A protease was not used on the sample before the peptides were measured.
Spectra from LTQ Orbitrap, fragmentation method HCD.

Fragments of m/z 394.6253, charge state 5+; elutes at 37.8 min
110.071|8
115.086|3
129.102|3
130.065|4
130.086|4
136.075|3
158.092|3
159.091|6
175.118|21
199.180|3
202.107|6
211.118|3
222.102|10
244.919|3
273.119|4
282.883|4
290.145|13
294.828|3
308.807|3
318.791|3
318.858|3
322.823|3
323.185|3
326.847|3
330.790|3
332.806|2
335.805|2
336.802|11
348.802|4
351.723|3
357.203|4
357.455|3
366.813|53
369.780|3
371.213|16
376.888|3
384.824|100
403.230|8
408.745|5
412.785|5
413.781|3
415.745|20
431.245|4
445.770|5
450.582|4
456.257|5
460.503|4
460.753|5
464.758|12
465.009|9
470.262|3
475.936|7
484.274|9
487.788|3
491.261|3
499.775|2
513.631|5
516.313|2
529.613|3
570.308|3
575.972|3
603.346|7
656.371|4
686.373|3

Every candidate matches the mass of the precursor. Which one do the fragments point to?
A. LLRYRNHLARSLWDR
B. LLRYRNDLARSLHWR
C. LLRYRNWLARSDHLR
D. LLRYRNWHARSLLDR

D.

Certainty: very high, 99%
Annotated peaks: imm(H) (110.07), imm(Y) (136.08), y1-NH3 (158.09), imm(W) (159.09), y1 (175.12), a2 (199.18), y2-NH3 (273.12), y2 (290.15), y8^3 (323.19), b5^2 (351.72), y3 (403.23), b6^2 (408.75), y7^2 (415.75), b10^3 (456.26), y8^2 (484.27), y4 (516.31), y12^3 (529.61), b8^2 (570.31), y5 (603.35)